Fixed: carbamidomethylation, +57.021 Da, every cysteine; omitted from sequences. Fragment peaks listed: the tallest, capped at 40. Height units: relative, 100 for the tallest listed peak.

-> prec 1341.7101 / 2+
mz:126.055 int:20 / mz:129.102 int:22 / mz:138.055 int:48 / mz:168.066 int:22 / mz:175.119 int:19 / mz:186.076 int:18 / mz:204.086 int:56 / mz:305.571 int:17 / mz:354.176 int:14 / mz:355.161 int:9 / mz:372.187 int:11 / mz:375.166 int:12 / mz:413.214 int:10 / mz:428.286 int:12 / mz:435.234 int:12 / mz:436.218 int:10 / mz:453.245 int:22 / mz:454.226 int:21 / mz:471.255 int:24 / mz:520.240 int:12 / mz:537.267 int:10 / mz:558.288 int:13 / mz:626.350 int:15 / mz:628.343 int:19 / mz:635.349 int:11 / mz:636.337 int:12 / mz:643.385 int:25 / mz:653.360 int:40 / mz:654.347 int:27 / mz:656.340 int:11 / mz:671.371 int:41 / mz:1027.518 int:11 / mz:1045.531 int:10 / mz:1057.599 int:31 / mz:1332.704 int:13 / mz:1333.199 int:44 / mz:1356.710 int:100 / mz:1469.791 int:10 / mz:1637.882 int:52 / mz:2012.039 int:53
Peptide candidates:
1. QDKVSLPNYPAIPSDATLEIQNLR (confidence 0.90)
Mods: none
Formula: C118H192N32O39
Theoretical neutral mass: 2681.4024 Da
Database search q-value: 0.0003
Protein: Aggrecan core protein (Acan, Q61282)
Precursor neutral mass: 2681.406 Da
Specificity: one end was not made by the enzyme
Stretches of unproven order: Q1-K3, P7-Y9, P10-A11, P13-D15, A16-E19, I20-L23
Explained peaks: 1356.710 [y12], 2012.039 [y18], 1637.882 [y15], 1333.199 [precursor-NH3++], 671.371 [b6], 653.360 [b6-H2O], 1057.599 [y9], 654.347 [b6-NH3], 643.385 [y5], 471.255 [b4], 453.245 [b4-H2O], 454.226 [b4-NH3], 175.119 [y1], 354.176 [b3-H2O], 1332.704 [precursor-H2O++], 558.288 [b5], 428.286 [int. KVSL], 375.166 [int. PNY], 1027.518 [b9-H2O], 372.187 [b3], 656.340 [int. PNYPAI], 1045.531 [b9], 1469.791 [y13], 355.161 [b3-NH3]

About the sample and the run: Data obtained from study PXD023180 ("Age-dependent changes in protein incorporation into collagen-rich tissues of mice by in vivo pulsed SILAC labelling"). The sample under study is from Mus musculus. Sample conditions: treatment: pulsed SILAC heavy lysine diet. Enzyme used for proteolysis: trypsin. Fragmented by HCD.